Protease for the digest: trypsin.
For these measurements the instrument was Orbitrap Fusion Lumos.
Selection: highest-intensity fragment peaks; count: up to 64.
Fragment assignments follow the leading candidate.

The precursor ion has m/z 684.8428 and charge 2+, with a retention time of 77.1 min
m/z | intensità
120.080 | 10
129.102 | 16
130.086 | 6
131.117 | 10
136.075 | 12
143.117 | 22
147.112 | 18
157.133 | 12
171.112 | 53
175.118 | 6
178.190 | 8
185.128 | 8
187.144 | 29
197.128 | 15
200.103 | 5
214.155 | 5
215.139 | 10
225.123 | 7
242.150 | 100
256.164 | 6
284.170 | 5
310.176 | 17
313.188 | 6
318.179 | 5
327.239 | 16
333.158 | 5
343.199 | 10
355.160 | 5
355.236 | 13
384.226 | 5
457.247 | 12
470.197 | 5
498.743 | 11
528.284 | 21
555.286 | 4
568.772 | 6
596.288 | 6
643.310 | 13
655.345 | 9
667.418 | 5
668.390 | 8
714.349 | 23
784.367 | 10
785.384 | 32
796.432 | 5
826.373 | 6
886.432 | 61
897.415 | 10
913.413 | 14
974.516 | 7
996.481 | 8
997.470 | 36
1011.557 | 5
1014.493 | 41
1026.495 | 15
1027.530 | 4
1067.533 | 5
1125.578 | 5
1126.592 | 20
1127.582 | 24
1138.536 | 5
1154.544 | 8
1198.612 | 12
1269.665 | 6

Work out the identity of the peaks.
y1	147.11
y3	318.18
y5	596.29
y7	784.37
y8	913.41
y9	1026.50
y10	1154.54
b2	215.14
b3	343.20
y1-H2O	129.10
y1-NH3	130.09
y6-H2O++	333.16
y10-H2O++	568.77
b2-H2O	197.13
a2	187.14
imm F	120.08

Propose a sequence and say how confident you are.
TLQLETSFMGNK
Confidence: firm
Apparently also in the isolation window: VAALQTAADAFYK (2+, m/z 684.86): b2 171.11, b3 242.15, y2 310.18, b4 355.24, y3 457.25, y4 528.28, y5 643.31, y6 714.35, y7 785.38, y8 886.43, y9 1014.49, y10 1127.58, y11 1198.61